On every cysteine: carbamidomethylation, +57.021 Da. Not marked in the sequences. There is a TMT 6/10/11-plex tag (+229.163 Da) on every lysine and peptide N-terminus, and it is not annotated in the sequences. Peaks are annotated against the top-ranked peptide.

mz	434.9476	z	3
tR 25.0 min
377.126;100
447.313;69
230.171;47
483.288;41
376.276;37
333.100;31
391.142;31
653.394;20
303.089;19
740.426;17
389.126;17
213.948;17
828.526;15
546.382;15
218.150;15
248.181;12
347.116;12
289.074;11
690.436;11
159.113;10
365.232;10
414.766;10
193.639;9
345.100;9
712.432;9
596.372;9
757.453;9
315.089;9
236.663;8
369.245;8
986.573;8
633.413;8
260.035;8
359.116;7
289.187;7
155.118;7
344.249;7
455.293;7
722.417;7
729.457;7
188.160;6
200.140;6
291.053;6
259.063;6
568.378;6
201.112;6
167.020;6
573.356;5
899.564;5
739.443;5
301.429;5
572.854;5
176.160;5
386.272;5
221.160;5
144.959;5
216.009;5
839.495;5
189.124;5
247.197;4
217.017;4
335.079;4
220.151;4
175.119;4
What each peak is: 376.276 y(1) +K; 447.313 y(2) +A; 546.382 y(3) +V; 633.413 y(4) +S; 690.436 y(5) +G; 386.272 b(1) +R; 193.639 b(1)^2+; 757.453 b(5); 483.288 b(2)-17; 596.372 b(3)-17; 653.394 b(4)-17; 739.443 b(5)-18; 740.426 b(5)-17; 839.495 b(6)-17; 729.457 a(5); 230.171 cleaved tag
Sequences that fit: {"RNLGSVAK": 0.99}
Mods: only the fixed ones
Precursor error: +1.9 ppm
Explained intensity: 38%
Bond coverage: 6 of 7
Organism: Mus musculus
Precursor neutral mass: 1301.821 Da
Order not shown by the fragments: N2-L3

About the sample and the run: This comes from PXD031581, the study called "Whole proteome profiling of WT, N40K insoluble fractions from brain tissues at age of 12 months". The biological source of the sample is Mus musculus. Experimental condition: run type: fraction series; material: hippocampus; time: 12 months of age; extract: RIPA-insoluble fraction (8 M urea, 2% SDS); tmt mix: wild type and N40K transgenic; fraction: 15. The proteins underwent trypsin digestion. Setup: Q Exactive HF, HCD.